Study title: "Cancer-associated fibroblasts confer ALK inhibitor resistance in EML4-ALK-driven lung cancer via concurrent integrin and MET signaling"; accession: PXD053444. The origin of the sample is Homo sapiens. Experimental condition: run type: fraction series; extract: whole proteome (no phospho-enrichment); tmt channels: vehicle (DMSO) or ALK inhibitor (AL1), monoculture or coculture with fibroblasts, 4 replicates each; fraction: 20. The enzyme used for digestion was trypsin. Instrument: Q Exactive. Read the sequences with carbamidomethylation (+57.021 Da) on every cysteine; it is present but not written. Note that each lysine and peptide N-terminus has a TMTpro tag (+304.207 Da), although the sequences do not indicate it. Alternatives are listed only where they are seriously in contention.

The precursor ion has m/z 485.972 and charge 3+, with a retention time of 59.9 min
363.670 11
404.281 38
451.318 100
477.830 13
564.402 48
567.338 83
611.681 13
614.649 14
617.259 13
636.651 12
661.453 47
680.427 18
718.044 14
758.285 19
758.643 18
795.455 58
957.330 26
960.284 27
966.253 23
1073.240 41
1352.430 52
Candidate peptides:
#1 VYIDPLK (near certain, 99%)
Modified residues: only the fixed ones | Chemical formula: C57[13C]14H116N10[15N]4O17 | Theoretical neutral mass: 1454.8994 Da | Share of listed intensity explained: 57% | Bonds covered: 6 of 6 | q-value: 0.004 | From protein: Procollagen-lysine,2-oxoglutarate 5-dioxygenase 2 (PLOD2, O00469) | Protein positions: 198-204 | Neutral mass: 1454.894 Da | Residues the ladder does not order: none
Matched peaks: 404.281 = b1; 451.318 = y1; 564.402 = y2; 567.338 = b2; 661.453 = y3; 680.427 = b3; 795.455 = b4